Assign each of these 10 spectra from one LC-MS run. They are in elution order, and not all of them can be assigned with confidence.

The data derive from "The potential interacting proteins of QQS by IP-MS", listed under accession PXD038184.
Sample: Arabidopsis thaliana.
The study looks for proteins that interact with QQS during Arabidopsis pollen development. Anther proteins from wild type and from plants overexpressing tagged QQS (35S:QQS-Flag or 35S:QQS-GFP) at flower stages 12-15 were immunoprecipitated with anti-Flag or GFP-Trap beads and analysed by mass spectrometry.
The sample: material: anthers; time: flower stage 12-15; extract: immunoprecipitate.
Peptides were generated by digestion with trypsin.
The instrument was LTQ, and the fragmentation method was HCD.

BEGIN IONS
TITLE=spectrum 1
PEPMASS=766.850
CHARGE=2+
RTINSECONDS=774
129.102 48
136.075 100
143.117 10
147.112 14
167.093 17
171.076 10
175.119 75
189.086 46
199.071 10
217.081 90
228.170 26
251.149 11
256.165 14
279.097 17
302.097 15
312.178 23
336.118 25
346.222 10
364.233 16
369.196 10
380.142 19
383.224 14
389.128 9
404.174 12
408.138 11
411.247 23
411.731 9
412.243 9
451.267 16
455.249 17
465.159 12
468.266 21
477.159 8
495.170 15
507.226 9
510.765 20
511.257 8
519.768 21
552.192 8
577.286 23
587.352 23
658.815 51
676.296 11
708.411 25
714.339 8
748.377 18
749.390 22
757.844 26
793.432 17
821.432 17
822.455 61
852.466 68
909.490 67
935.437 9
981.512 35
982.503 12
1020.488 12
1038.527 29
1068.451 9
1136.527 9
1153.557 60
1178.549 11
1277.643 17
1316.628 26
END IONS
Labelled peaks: Imm-Y at 136.075, y1 at 175.119, a2 at 189.086, b2-H2O at 199.071, b2 at 217.081, int(YD) at 279.097, y2 at 369.196, b3 at 380.142, y6++ at 383.224, int(DESG) at 389.128, int(EYD) at 408.138, y7++ at 411.731, y8++ at 455.249, y3 at 468.266, b4-H2O at 477.159, b4 at 495.170, y9-H2O++ at 510.765, y9-NH3++ at 511.257, y9++ at 519.768, y10++ at 577.286, y11++ at 658.815, precursor-H2O++ at 757.844, y7 at 822.455, y8 at 909.490, y9 at 1038.527, y10-NH3 at 1136.527, y10 at 1153.557, y11 at 1316.628
ID: SEYDESGPSIVH[Carbamidomethyl]R
ID confidence: 40%

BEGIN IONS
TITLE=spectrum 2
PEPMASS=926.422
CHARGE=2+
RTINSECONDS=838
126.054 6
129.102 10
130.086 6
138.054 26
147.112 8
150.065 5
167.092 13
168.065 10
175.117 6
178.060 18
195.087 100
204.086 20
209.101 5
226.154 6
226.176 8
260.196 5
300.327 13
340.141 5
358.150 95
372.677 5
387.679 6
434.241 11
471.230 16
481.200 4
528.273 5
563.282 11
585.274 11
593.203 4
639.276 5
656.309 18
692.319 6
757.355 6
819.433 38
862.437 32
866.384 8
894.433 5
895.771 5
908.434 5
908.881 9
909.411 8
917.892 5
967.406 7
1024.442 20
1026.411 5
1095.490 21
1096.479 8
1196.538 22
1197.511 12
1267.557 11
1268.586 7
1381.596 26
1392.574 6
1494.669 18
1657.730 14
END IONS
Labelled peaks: y1-H2O at 129.102, y1-NH3 at 130.086, y1 at 147.112, a2 at 167.092, b2 at 195.087, y2 at 260.196, b3-H2O at 340.141, b3 at 358.150, b4 at 471.230, b5 at 585.274, b6-NH3 at 639.276, b6 at 656.309, b7 at 757.355, y6 at 866.384, precursor-NH3++ at 917.892, y7 at 967.406, y8 at 1024.442, y9 at 1095.490, y10 at 1196.538, y11 at 1267.557, y12 at 1381.596, y13 at 1494.669, y14 at 1657.730
ID: GHYLNATAGTC[Carbamidomethyl]E[Carbamidomethyl]EMIK
ID confidence: 25%
Other possibilities: GHYLNATAGTC[Carbamidomethyl]E[Carbamidomethyl]EMLK 25%; GHYLNATAGTC[Carbamidomethyl]EE[Carbamidomethyl]MIK 25%; GHYLNATAGTC[Carbamidomethyl]EEM[Carbamidomethyl]IK 5%

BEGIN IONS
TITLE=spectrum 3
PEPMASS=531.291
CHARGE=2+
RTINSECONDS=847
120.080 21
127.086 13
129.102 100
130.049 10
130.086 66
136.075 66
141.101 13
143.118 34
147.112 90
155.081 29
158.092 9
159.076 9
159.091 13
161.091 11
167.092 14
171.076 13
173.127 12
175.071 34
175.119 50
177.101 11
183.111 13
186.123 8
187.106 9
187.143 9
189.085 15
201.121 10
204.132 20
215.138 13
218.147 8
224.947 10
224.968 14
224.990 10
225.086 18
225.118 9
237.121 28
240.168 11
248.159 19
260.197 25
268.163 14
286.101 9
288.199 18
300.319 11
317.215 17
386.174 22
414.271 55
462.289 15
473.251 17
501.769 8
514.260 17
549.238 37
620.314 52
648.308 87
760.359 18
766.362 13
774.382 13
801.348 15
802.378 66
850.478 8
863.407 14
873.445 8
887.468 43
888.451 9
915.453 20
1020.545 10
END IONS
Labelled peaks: int(PG-CO) at 127.086, y1-H2O at 129.102, y1-NH3 at 130.086, Imm-Y at 136.075, y1 at 147.112, int(PG) at 155.081, y2 at 260.197, int(PGL) at 268.163, y3 at 317.215, b3 at 386.174, y4 at 414.271, b4 at 549.238, a5 at 620.314, b5 at 648.308, a7 at 774.382, b7 at 802.378, y8-H2O at 887.468, y8-NH3 at 888.451, b8 at 915.453
ID: RGD[Carbamidomethyl]YVPGLK
ID confidence: 40%
Other possibilities: [Carbamidomethyl]-RGDYVPGLK 25%
The doubt is over which residue is modified.

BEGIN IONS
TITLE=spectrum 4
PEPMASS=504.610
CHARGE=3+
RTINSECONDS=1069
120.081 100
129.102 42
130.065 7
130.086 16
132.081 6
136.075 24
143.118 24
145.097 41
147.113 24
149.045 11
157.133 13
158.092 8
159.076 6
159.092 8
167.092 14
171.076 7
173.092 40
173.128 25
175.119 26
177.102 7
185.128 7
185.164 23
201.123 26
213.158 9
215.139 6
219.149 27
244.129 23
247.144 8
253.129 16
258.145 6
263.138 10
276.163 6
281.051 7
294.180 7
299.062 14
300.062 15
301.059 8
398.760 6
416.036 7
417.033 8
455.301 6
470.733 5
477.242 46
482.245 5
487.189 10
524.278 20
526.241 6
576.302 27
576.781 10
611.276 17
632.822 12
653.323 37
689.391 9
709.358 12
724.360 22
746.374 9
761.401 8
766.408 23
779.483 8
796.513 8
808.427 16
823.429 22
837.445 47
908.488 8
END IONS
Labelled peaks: y1-NH3 at 158.092, b2-H2O at 171.076, y1 at 175.119, y2 at 276.163, y5 at 477.242, y6 at 576.302, b5 at 611.276, y7 at 689.391, b6 at 724.360, b7 at 823.429
ID: STVH[Carbamidomethyl]EIVLVGGSTR
ID confidence: 45%
Other possibilities: STVHE[Carbamidomethyl]IVLVGGSTR 20%; [Carbamidomethyl]-STVHEIVLVGGSTR 5%
The doubt is over which residue is modified.

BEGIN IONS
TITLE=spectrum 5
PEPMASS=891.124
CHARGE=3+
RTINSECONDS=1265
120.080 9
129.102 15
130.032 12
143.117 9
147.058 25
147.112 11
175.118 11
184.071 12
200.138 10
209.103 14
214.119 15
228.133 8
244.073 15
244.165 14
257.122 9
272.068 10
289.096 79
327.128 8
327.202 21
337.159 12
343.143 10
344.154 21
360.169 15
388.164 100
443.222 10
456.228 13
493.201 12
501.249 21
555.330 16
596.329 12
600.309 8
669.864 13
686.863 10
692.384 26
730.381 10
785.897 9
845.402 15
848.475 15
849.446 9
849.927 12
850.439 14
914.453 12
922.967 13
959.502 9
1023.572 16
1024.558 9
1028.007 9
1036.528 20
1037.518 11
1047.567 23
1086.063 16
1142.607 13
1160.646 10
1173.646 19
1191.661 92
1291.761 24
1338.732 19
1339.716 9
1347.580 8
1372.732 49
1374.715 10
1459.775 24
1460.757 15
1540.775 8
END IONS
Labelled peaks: y1-H2O at 129.102, a1 at 147.058, y1 at 147.112, int(NI-CO) at 200.138, int(NV) at 214.119, int(NI) at 228.133, int(QQ) at 257.122, b2-NH3 at 272.068, b2 at 289.096, int(NVL) at 327.202, int(QQS) at 344.154, a3 at 360.169, b3 at 388.164, b4 at 501.249, y5 at 555.330, b5 at 600.309, y13++ at 686.863, y6 at 692.384, y14++ at 730.381, y15-NH3++ at 785.897, y8 at 848.475, y16-H2O++ at 849.446, y16-NH3++ at 849.927, y17-NH3++ at 914.453, y17++ at 922.967, y9-NH3 at 959.502, y19-NH3++ at 1028.007, y19++ at 1036.528, y10 at 1047.567, y20++ at 1086.063, y21++ at 1142.607, y11 at 1160.646, y13 at 1372.732, y14 at 1459.775
ID: C[Propionamide]NVLVNIEQQSPDIAQGVHGHLTK
ID confidence: 75%

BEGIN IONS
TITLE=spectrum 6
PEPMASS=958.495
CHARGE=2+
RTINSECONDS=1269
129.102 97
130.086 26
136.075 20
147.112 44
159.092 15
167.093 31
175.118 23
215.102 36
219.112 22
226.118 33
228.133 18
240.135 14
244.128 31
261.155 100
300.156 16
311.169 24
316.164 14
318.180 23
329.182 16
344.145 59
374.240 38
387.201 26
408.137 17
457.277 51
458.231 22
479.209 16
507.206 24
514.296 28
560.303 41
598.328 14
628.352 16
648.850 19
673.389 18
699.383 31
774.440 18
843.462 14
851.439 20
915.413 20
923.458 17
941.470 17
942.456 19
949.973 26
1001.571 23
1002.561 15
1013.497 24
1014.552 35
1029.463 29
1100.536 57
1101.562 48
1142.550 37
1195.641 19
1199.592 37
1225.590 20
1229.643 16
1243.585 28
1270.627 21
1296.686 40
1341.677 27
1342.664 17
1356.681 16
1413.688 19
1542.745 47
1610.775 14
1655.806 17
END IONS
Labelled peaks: y1-H2O at 129.102, y1-NH3 at 130.086, Imm-Y at 136.075, y1 at 147.112, b2 at 215.102, int(NL) at 228.133, y2-NH3 at 244.128, y2 at 261.155, int(LGE) at 300.156, int(NLT-H2O) at 311.169, int(NLT) at 329.182, b3 at 344.145, y3 at 374.240, int(DEY) at 408.137, a4 at 479.209, b4 at 507.206, y5 at 560.303, y10++ at 598.328, y11++ at 648.850, y6 at 673.389, y7 at 774.440, y14++ at 851.439, b7 at 915.413, precursor-NH3++ at 949.973, y9 at 1001.571, b8 at 1029.463, b9 at 1142.550, y10 at 1195.641, b10-H2O at 1225.590, b10 at 1243.585, y11 at 1296.686, b11 at 1356.681, b12 at 1413.688, b13 at 1542.745, b14 at 1655.806
ID: VDEYITH[Carbamidomethyl]NLTLGEINK
ID confidence: 90%
Chemical formula: C84H134N22O29
Calculated mass: 1914.9687 Da
Order taken from the database: V1-D2

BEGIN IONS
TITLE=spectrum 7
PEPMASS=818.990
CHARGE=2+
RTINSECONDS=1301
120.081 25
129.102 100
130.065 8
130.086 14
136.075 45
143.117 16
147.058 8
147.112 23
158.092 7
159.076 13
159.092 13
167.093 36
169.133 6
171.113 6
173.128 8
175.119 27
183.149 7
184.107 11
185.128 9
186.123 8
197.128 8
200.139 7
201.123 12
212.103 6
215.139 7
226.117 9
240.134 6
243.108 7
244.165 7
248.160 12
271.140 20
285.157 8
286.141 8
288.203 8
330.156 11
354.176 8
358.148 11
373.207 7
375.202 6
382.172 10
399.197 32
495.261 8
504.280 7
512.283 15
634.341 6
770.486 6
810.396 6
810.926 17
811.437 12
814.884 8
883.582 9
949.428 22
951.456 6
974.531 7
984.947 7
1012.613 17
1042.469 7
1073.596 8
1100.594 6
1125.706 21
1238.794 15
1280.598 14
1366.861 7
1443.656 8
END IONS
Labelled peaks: a1 at 129.102, y1-NH3 at 130.086, y1 at 147.112, y2 at 248.160, b2 at 271.140, b3-NH3 at 382.172, b3 at 399.197, b4-NH3 at 495.261, b4 at 512.283, y7 at 770.486, y8 at 883.582, y9 at 1012.613, y10 at 1125.706, y11 at 1238.794, y12 at 1366.861
ID: [Carbamidomethyl]-VNQLIEIRPGIVTK
ID confidence: 70%

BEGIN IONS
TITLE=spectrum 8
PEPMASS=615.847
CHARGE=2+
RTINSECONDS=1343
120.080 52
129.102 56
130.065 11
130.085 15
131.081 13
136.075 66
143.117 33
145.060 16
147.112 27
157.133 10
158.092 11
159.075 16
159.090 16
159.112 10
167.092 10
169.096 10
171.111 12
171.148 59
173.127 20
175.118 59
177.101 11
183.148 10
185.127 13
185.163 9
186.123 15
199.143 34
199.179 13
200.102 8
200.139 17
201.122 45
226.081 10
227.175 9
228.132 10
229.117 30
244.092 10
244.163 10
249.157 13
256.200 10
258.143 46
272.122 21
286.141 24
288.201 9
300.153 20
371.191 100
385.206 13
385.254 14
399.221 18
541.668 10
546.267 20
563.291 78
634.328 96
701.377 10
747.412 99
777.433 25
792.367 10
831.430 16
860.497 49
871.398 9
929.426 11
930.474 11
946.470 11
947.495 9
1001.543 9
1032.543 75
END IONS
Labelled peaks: Imm-Y at 136.075, int(LA-CO) at 157.133, y1-NH3 at 158.092, int(AP) at 169.096, a2 at 171.148, y1 at 175.118, int(LA) at 185.127, b2 at 199.143, int(LL-CO) at 199.179, int(LL) at 227.175, int(D[Carbamidomethyl]L-CO) at 258.143, int(VD[Carbamidomethyl]) at 272.122, int(D[Carbamidomethyl]L) at 286.141, b3 at 371.191, int(VD[Carbamidomethyl]L) at 385.206, int(D[Carbamidomethyl]LL) at 399.221, y4-NH3 at 546.267, y4 at 563.291, y5 at 634.328, y6 at 747.412, y7 at 860.497, y8 at 1032.543
ID: VVD[Carbamidomethyl]LLAPYQR
ID confidence: 90%
Chemical formula: C56H91N15O16
Calculated mass: 1229.6768 Da
Order taken from the database: P7-Q9

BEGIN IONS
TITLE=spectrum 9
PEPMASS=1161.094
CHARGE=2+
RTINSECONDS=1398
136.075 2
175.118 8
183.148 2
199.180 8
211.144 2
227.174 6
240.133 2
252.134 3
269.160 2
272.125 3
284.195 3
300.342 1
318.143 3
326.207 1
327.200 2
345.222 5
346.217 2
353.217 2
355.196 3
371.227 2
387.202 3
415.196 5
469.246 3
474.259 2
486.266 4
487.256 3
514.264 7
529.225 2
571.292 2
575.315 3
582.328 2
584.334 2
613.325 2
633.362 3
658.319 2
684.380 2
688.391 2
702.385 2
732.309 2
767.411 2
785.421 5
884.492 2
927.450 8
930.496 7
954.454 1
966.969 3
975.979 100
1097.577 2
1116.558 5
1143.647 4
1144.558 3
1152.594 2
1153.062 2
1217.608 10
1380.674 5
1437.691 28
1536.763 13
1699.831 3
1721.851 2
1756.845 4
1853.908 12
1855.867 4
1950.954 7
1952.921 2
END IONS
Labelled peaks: Imm-Y at 136.075, y1 at 175.118, a2 at 199.180, b2 at 227.174, int(PPG) at 252.134, b3 at 284.195, int(PGY) at 318.143, y3 at 345.222, b4-H2O at 353.217, int(IGSP) at 355.196, b4 at 371.227, int(PPGY) at 415.196, y4 at 474.259, int(PPGYV) at 514.264, y5 at 575.315, y6 at 688.391, b8-H2O at 767.411, b8 at 785.421, b9 at 884.492, y17++ at 927.450, y9 at 930.496, y18-H2O++ at 966.969, y18++ at 975.979, y10 at 1116.558, y11 at 1217.608, y12 at 1380.674, y13 at 1437.691, y14 at 1536.763, y15 at 1699.831, y16 at 1756.845, y17 at 1853.908, y18 at 1950.954
ID: LIGSPPGYVGYTE[Carbamidomethyl]GGQLTEAVR
ID confidence: 75%

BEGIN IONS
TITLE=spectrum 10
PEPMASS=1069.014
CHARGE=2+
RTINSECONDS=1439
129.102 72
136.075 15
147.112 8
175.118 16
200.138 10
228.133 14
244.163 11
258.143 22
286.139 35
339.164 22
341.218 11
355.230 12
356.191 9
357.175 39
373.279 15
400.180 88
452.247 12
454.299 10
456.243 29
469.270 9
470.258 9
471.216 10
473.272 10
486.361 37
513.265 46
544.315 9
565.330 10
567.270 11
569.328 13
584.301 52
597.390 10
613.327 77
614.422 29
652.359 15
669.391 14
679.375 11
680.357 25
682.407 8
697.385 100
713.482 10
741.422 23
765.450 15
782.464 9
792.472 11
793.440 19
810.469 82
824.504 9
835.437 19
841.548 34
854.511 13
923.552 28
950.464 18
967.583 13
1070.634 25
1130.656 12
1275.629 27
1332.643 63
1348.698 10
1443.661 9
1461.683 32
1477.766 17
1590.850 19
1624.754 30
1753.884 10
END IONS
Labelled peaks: a1 at 129.102, Imm-Y at 136.075, y1 at 175.118, a2 at 258.143, b2 at 286.139, int(ENL-H2O) at 339.164, int(ENL) at 357.175, b3 at 400.180, b4 at 513.265, y5 at 544.315, y7 at 835.437, y8 at 950.464, y11 at 1275.629, y12 at 1332.643, y13 at 1461.683, y14 at 1624.754
ID: [Carbamidomethyl]-VENLYEGPLDDQYANAIR
ID confidence: 55%
Other possibilities: VE[Carbamidomethyl]NLYEGPLDDQYANAIR 15%
The doubt is over which residue is modified.